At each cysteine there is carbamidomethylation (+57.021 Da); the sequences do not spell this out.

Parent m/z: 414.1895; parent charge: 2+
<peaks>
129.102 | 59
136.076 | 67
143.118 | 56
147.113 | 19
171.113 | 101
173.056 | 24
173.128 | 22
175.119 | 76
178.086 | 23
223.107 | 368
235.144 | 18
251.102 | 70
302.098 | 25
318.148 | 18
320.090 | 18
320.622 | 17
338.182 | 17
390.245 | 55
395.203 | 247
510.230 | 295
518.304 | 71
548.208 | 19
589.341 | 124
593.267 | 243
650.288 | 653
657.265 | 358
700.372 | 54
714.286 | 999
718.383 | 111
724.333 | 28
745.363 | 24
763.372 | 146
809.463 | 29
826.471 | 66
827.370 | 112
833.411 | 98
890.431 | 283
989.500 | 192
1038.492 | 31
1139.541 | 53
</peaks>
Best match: GLM(ox)N(deam)GYR
Reliability: 0.98
Other contenders: none
PTMs: oxidation on M3 and deamidation on N4; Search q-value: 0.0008; Taxon: Mus musculus; Measured neutral mass: 826.364 Da; Residues the ladder does not order: G1-L2
Annotation: 136.076 [immonium Y] | 143.118 [a2+] | 171.113 [b2+] | 175.119 [y1+] | 318.148 [b3+] | 320.090 [int. M(ox)N(deam)G] | 320.622 [y5-NH3++] | 338.182 [y2+] | 395.203 [y3+] | 510.230 [y4+] | 593.267 [y5-CH4SO+] | 657.265 [y5+] | 827.370 [prec+]

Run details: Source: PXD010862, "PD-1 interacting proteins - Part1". The sample material stems from Mus musculus. Experimental condition: material: CD4+ effector T cells; extract: Strep-Tactin affinity purification of PD-1 complexes. Proteins were proteolysed with trypsin. Run on Orbitrap Fusion Lumos. Processing: isotope clusters collapsed and converted to charge 1; other peaks left as measured.